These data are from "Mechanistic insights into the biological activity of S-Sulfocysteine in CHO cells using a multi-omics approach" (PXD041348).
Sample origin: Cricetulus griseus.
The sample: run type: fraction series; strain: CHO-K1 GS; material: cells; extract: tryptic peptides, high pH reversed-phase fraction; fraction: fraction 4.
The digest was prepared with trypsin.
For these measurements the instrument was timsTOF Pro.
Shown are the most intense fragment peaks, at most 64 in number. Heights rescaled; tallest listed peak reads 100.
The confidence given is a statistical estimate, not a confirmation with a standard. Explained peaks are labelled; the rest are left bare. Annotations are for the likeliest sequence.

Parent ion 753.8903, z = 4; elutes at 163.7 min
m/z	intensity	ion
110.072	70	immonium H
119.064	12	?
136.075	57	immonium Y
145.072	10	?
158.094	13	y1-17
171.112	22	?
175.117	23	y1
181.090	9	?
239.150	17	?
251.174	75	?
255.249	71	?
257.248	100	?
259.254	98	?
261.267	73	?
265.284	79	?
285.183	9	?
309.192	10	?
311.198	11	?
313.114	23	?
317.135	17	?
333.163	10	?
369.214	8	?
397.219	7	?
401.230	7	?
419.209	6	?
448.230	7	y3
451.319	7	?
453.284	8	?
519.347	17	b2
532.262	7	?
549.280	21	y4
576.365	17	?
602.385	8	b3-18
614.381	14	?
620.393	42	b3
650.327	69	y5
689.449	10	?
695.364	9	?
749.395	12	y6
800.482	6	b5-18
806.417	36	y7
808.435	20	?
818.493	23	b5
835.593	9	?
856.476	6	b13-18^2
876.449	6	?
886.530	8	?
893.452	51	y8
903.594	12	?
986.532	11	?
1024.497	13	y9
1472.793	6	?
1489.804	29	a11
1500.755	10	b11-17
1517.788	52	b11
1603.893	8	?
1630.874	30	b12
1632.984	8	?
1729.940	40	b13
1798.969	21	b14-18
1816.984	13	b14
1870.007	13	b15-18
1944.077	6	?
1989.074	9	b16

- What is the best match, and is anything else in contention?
  [+304.2071]-LTTPTYGDLNHLVSATMSGVTTC[+57.0215]LR [0.99]

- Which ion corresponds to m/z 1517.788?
  The peak at m/z 1517.788 is b11: the first 11 residues (LTTPTYGDLNH), charge 1+.

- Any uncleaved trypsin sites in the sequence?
  No site was missed.

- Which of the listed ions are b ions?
  b2, b3, b5, b11, b12, b13, b14 and b16.

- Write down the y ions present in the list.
  y1, y3, y4, y5, y6, y7, y8 and y9.